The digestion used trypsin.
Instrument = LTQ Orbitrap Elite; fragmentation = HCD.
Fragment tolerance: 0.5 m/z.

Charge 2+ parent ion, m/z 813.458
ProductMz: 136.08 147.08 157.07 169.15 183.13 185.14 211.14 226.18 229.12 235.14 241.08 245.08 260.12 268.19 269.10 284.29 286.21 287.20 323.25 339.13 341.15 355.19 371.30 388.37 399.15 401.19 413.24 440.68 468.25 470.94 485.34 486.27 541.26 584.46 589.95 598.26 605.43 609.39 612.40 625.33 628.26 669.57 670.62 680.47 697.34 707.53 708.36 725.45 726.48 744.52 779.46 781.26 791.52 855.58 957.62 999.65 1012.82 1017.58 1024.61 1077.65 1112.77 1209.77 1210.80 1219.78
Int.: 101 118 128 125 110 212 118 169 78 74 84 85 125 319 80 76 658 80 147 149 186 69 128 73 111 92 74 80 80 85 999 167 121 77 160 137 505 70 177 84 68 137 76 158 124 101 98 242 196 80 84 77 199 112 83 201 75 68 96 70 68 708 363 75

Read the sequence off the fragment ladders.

The neutral mass of the precursor (m/z 813.458, 2+) is 1624.901 Da.

Reading from the C-terminal end, the y series starts at water plus a proton (19.018):
y1 147.08: +128.06 = K/Q
y2 260.12: +113.04 = L/I
y3 388.37: +128.25 = K/Q
y4 485.34: +96.97 = P
y5 598.26: +112.92 = L/I
y6 669.57: +71.31 = A
y7 855.58: +186.01 = W
y9 999.65: +144.07 = perhaps G + S (order unknown)
y10 1112.77: +113.12 = L/I
y11 1209.77: +97.00 = P
From: last y ion; to: whole peptide (MH+); difference: 416.14 = an open gap

b ladder, starting at 1.007 for a proton, read from the N-terminus:
b2 185.14: +184.13 = perhaps A + L/I, or P + S (order unknown)
b3 286.21: +101.07 = T
b(n) 957.62: +671.41 = an open gap

Across the two ladders, b 286.21 to the complement of y 1209.77: 130.94 = M

The steps fix [184.13]TMPL[144.07]WALP(K/Q)L(K/Q), where a mass stands for residues that they leave open. Each L may be isoleucine.

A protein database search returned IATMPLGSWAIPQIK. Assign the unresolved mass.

184.13: IA, 184.121 by calculation
144.07: GS, 144.053 by calculation
The whole peptide comes to 1624.901 Da, against 1624.901 measured.

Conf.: 99%
Annotation:
- 147.08: y1
- 157.07: a2
- 185.14: b2
- 260.12: y2
- 268.19: b3-H2O
- 286.21: b3
- 371.30: y3-NH3
- 388.37: y3
- 399.15: b4-H2O
- 468.25: y4-NH3
- 485.34: y4
- 598.26: y5
- 605.43: y11^2
- 609.39: b6-H2O
- 669.57: y6
- 670.62: y6 isotope
- 855.58: y7
- 957.62: b9
- 999.65: y9
- 1112.77: y10
- 1209.77: y11
- 1210.80: y11 isotope